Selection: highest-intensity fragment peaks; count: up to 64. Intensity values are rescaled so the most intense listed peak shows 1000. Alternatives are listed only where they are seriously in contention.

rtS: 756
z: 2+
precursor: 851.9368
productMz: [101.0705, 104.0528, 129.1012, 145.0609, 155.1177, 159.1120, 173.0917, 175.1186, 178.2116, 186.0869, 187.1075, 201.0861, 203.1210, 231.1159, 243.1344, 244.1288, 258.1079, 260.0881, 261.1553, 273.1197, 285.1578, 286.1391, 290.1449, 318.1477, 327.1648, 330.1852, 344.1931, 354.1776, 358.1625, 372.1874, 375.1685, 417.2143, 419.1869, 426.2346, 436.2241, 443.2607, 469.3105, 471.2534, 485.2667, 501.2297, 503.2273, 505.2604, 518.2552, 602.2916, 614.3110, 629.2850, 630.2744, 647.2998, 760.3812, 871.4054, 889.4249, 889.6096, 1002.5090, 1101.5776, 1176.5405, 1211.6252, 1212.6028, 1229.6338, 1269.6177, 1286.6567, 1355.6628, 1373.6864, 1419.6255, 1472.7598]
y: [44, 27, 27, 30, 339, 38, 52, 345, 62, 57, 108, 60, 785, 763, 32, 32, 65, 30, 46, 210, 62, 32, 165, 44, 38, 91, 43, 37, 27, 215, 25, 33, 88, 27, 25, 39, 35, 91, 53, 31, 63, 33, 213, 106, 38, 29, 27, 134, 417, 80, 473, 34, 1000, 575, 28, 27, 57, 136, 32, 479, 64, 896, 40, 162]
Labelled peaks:
- y8, 1002.5090
- y12, 1373.6864
- a2, 203.1210
- b2, 231.1159
- y9, 1101.5776
- y11, 1286.6567
- y7, 889.4249
- y6, 760.3812
- y1, 175.1186
- int(VSGQ), 372.1874
- y4, 518.2552
- y2-NH3, 273.1197
- y2, 290.1449
- y13, 1472.7598
- y10, 1229.6338
- y5, 647.2998
- int(VS), 187.1075
- b6, 602.2916
- b3, 330.1852
- y3, 419.1869
- y7-H2O, 871.4054
- int(GQV), 285.1578
- int(GQ), 186.0869
- y10-NH3, 1212.6028
- Q immonium, 101.0705
- int(MVS), 318.1477
- int(VS-CO), 159.1120
- b4, 417.2143
- int(LE), 243.1344
- int(VSG), 244.1288
- y4-NH3, 501.2297
- int(SG), 145.0609
- y5-H2O, 629.2850
- int(EVE), 358.1625
- y5-NH3, 630.2744
- y10-H2O, 1211.6252
- M immonium, 104.0528
- int(MVSG), 375.1685
Peptide call: VMVSGQVLELEVEDR (confidence 99%)
Molecular formula: C72H123N19O26S; Theoretical neutral mass: 1701.8607 Da; Intensity explained: 85%; Cleavages seen: 13 of 14; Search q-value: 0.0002

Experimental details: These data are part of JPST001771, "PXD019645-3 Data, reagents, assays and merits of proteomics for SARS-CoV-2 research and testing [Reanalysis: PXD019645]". The sample: material: cells. The digest was prepared with trypsin. Run on Orbitrap Fusion Lumos.